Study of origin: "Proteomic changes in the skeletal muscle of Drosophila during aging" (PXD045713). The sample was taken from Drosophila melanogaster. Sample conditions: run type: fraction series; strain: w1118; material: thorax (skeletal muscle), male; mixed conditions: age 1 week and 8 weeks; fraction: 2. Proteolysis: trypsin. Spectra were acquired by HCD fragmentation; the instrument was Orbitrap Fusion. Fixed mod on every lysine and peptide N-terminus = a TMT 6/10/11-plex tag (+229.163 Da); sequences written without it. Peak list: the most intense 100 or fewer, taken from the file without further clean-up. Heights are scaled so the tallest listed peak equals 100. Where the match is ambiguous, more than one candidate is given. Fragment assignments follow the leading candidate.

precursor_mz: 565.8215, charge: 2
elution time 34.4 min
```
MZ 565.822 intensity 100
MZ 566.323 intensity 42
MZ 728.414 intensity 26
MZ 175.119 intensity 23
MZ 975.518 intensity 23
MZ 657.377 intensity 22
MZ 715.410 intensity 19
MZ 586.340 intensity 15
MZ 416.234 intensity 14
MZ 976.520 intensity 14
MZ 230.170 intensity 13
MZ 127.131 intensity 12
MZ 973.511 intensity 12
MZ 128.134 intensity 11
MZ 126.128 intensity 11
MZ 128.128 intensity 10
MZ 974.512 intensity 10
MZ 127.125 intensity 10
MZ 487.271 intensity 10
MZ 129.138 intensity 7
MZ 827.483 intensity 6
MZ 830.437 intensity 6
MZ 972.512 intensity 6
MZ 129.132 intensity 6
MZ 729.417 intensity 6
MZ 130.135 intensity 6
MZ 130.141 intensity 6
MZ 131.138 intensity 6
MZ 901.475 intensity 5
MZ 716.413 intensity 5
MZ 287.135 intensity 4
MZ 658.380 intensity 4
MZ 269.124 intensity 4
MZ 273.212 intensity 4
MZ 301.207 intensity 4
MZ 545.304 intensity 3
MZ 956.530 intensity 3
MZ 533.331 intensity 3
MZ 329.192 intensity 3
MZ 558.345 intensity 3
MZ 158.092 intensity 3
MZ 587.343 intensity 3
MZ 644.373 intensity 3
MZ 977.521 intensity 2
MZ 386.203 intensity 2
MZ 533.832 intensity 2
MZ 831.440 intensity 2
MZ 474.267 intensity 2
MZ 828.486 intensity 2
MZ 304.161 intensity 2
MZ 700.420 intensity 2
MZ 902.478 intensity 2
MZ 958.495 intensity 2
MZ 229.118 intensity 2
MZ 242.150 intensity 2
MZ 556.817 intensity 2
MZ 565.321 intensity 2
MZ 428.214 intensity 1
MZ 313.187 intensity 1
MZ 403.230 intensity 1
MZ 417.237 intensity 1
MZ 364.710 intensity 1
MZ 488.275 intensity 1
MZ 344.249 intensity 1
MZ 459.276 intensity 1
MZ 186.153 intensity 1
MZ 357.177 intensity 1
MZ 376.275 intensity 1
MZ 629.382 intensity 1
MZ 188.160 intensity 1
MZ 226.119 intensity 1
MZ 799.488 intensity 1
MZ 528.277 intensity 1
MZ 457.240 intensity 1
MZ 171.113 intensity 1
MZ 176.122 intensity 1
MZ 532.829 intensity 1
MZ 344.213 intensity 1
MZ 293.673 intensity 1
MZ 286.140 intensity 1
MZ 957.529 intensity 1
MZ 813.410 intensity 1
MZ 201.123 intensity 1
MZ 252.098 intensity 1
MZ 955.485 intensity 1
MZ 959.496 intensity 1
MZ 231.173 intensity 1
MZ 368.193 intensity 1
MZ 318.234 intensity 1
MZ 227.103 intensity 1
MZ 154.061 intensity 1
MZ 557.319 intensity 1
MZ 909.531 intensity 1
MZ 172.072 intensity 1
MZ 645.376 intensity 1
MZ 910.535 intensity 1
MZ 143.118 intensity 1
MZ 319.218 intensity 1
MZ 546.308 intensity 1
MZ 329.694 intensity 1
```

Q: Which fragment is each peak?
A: 565.822 is precursor²⁺ | 566.323 is precursor²⁺ M+1 | 728.414 is b6 | 175.119 is y1 | 657.377 is b5 | 715.410 is y7 | 586.340 is b4 | 416.234 is b2 | 230.170 is tag ion | 127.131 is reporter | 128.134 is reporter | 126.128 is reporter | 128.128 is reporter | 127.125 is reporter | 487.271 is b3 | 129.138 is reporter | 827.483 is b7 | 830.437 is y8 | 129.132 is reporter | 729.417 is b6 M+1 | 130.135 is reporter | 130.141 is reporter | 131.138 is reporter | 716.413 is y7 M+1 | 287.135 is y2-NH3 | 658.380 is b5 M+1 | 273.212 is a1 | 301.207 is b1 | 545.304 is y5 | 956.530 is b8 | 558.345 is a4 | 158.092 is y1-NH3 | 587.343 is b4 M+1 | 644.373 is y6 | 386.203 is y3-NH3 | 831.440 is y8 M+1 | 474.267 is y4 | 828.486 is b7 M+1 | 304.161 is y2 | 700.420 is a6 | 229.118 is internal-VE | 242.150 is internal-AVA | 556.817 is precursor-H2O²⁺ | 313.187 is internal-AVAA | 403.230 is y3 | 417.237 is b2 M+1 | 488.275 is b3 M+1 | 459.276 is a3 | 357.177 is internal-DAVA | 629.382 is a5 | 799.488 is a7 | 528.277 is y5-NH3 | 457.240 is y4-NH3 | 171.113 is internal-AV | 176.122 is y1 M+1 | 286.140 is internal-DAV | 957.529 is b8 M+1 | 813.410 is y8-NH3 | 201.123 is internal-VE-CO | 231.173 is tag ion M+1 | 557.319 is precursor-H2O²⁺ M+1 | 645.376 is y6 M+1 | 143.118 is internal-AV-CO | 546.308 is y5 M+1

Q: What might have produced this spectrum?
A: ADAVAAVER (almost certain)

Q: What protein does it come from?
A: Mitochondrial inner membrane protease ATP23 (Dmel\CG5131, Q9VJD0), residues 237 to 245.

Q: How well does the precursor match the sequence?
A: A theoretical m/z of 565.8220 puts the error at -0.9 ppm.

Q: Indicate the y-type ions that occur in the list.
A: y1, y2, y3, y4, y5, y6, y7 and y8.

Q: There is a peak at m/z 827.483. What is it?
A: That's b7 at m/z 827.483, in other words the first 7 residues (ADAVAAV), charge 1+.